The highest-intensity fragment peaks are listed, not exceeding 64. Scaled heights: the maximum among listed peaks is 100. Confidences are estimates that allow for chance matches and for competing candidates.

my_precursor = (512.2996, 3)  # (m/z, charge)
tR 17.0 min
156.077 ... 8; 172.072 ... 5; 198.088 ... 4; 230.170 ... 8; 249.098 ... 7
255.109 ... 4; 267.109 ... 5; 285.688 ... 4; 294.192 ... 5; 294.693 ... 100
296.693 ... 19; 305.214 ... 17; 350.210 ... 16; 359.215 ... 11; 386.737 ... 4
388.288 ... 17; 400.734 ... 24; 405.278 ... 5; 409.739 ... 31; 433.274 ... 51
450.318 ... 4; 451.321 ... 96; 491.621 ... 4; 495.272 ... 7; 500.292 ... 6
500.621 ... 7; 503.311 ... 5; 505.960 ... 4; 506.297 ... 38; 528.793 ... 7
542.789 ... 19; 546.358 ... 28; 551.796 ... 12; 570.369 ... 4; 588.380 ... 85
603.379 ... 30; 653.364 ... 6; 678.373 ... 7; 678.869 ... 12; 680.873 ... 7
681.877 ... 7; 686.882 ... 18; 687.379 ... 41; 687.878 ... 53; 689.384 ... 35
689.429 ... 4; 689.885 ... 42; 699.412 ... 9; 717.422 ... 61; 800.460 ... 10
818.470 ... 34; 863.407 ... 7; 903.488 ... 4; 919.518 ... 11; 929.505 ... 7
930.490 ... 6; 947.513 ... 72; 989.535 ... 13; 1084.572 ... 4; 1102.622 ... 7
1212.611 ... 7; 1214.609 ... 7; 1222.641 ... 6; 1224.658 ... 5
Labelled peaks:
294.693 y2^2
451.321 y1
588.380 y2
947.513 b6
717.422 b4
433.274 b1
506.297 parent-H2O^3
818.470 b5
409.739 y4^2
603.379 b3
546.358 b2
400.734 y4-H2O^2
542.789 b7^2
305.214 cleaved tag
350.210 y3-H2O^2
989.535 y6
359.215 y3^2
919.518 a6
800.460 b5-H2O
699.412 b4-H2O
249.098 internal-EH-H2O
1102.622 y7
929.505 b6-H2O
495.272 y6^2
930.490 b6-NH3
172.072 internal-GN
267.109 internal-EH
405.278 a1
1084.572 b7
570.369 y2-H2O
689.429 a4
Rank 1: (tmtpro)-QIGNTEHK(tmtpro) (prob. 0.99)
Calculated monoisotopic mass: 1533.8760 Da
Error: +0.6 ppm
Bonds covered: 7 of 7
Protein match: Sister chromatid cohesion protein PDS5 homolog B (Pds5b, Q4VA53)
Taxon: Mus musculus
Observed mass: 1533.877 Da
Residues whose order the peaks leave open: none

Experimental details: The sample material stems from Mus musculus. Sample conditions: extract: streptavidin-enriched biotinylated proteins; fraction: fraction 6. Peptides were generated by digestion with trypsin. Fragmentation was done with HCD.